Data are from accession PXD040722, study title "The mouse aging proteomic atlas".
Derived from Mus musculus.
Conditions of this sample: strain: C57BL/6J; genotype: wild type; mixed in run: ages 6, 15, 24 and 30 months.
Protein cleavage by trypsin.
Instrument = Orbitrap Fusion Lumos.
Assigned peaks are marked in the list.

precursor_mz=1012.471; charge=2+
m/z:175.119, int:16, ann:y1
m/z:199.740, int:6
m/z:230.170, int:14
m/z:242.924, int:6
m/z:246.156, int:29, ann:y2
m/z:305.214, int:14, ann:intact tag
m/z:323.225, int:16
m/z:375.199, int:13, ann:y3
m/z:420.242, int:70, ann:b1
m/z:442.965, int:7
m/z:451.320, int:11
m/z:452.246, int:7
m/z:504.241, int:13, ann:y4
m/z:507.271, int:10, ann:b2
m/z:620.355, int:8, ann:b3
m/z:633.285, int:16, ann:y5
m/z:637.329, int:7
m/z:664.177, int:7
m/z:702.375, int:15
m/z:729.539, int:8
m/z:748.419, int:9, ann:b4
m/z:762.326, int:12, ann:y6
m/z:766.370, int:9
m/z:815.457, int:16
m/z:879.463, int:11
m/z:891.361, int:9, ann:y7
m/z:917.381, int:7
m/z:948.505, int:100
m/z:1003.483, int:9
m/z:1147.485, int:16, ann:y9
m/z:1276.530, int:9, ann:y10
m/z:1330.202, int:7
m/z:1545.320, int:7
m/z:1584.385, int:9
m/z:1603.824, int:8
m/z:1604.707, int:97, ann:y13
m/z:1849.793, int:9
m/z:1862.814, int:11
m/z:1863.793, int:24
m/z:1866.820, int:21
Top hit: [TMTpro]-N[Deamidated]SLQEQQEEEEEAR (confidence 0.99)
Modified residues: a TMTpro tag on the N-terminus and deamidation on N1
Matched intensity: 49%
Source protein: Myosin-10 (Myh10, Q61879)
Location: 1346-1359
Protein's organism: Mus musculus
Precursor neutral mass: 2022.927 Da
Stretches of unproven order: none